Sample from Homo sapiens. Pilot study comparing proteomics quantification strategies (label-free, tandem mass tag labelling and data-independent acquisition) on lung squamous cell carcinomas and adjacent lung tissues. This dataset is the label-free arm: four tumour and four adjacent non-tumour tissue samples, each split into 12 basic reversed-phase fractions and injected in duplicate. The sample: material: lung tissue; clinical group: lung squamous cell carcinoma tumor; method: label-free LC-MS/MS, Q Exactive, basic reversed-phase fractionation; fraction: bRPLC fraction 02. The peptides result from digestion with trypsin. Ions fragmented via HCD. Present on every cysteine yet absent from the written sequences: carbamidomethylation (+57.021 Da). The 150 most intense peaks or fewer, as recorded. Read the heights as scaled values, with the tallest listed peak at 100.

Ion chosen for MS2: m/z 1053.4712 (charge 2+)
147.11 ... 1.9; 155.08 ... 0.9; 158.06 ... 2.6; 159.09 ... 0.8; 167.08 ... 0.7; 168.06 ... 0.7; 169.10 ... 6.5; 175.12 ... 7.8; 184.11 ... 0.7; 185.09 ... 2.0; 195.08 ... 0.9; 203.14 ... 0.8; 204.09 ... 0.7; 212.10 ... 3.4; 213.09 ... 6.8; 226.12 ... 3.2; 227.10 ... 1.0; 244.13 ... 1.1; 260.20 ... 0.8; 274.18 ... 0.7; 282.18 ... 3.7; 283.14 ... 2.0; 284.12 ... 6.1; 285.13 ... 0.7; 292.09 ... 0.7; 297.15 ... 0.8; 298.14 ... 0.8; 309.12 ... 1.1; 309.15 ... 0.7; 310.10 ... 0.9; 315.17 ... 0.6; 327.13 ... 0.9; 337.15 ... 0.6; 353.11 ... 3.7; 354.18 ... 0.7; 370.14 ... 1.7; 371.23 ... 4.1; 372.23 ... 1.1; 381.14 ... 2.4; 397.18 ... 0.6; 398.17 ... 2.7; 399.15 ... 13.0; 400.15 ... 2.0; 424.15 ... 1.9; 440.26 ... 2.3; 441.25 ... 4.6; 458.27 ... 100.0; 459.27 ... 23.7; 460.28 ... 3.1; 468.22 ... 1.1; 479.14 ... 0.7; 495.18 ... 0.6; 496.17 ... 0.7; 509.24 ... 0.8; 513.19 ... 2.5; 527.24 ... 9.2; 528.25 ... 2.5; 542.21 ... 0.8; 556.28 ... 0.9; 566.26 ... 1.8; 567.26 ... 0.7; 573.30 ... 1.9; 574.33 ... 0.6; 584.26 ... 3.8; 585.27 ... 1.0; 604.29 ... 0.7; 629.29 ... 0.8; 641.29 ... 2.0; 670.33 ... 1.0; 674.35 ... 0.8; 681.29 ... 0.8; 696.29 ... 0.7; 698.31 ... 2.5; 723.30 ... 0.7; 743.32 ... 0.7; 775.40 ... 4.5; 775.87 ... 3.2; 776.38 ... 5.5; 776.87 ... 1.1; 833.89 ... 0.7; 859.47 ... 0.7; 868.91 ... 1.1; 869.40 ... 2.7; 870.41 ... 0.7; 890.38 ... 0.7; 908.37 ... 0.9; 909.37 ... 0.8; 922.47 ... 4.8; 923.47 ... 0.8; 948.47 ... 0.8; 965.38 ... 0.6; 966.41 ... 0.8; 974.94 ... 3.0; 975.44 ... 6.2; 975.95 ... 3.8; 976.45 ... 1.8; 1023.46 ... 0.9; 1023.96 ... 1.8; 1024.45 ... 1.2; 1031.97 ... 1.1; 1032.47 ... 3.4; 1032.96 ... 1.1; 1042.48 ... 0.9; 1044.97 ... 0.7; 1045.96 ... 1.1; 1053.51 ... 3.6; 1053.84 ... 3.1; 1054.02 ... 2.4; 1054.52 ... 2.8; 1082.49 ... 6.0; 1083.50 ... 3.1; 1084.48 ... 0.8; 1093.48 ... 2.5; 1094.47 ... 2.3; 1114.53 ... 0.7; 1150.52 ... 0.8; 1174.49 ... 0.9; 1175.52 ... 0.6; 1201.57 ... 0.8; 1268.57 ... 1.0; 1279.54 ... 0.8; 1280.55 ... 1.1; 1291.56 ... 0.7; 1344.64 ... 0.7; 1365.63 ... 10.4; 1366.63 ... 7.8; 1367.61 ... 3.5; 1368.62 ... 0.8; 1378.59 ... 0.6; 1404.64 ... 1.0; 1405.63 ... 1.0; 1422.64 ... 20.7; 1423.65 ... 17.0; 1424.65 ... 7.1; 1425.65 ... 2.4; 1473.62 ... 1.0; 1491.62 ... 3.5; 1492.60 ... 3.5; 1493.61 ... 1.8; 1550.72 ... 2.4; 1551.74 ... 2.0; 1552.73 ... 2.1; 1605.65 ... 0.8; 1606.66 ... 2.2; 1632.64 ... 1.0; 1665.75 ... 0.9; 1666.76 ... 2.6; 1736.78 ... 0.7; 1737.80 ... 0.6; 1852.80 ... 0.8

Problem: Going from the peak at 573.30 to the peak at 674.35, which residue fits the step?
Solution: Taking the difference yields 101.05, in agreement with threonine (T), residue mass 101.05.

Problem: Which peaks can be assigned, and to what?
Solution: 175.12 (y_1) | 274.18 (y_2) | 458.27 (y_4) | 573.30 (y_5) | 674.35 (y_6) | 775.40 (y_7) | 922.47 (y_8) | 1082.49 (y_9) | 1268.57 (y_10) | 1365.63 (y_11) | 1422.64 (y_12) | 1550.72 (y_13) | 775.87 (y_13(2+)) | 1665.75 (y_14) | 868.91 (y_15(2+)) | 974.94 (y_17(2+)) | 158.06 (b_1) | 370.14 (b_3) | 966.41 (b_17(2+)) | 440.26 (y_4-18) | 441.25 (y_4-17) | 556.28 (y_5-17) | 1404.64 (y_12-18) | 1405.63 (y_12-17) | 353.11 (b_3-17) | 424.15 (b_4-17) | 723.30 (b_7-18) | 908.37 (b_16-17(2+)) | 155.08 (int(GP)) | 167.08 (int(PS-18)) | 185.09 (int(PS)) | 213.09 (int(PD)) | 244.13 (int(DK)) | 284.12 (int(PDA)) | 315.17 (int(ADK)) | 399.15 (int(PDAD)) | 527.24 (int(PDADK)) | 584.26 (int(PDADKG)) | 159.09 (imm W) | 285.13 (int(PDA) iso1) | 400.15 (int(PDAD) iso1) | 459.27 (y_4 iso1) | 460.28 (y_4 iso2) | 528.25 (int(PDADK) iso1) | 585.27 (int(PDADKG) iso1) | 776.38 (y_13(2+) iso1) | 776.87 (y_13(2+) iso2) | 923.47 (y_8 iso1) | 975.44 (y_17(2+) iso1) | 975.95 (y_17(2+) iso2) | 976.45 (y_17(2+) iso3) | 1083.50 (y_9 iso1) | 1366.63 (y_11 iso1) | 1423.65 (y_12 iso1) | 1424.65 (y_12 iso2) | 1425.65 (y_12 iso3) | 1551.74 (y_13 iso1)

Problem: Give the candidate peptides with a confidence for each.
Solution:
  (+43.01)-NPDADKGPWCFTTDPSVR (0.99)

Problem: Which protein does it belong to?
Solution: Plasminogen (PLG, P00747), residues 428 to 445.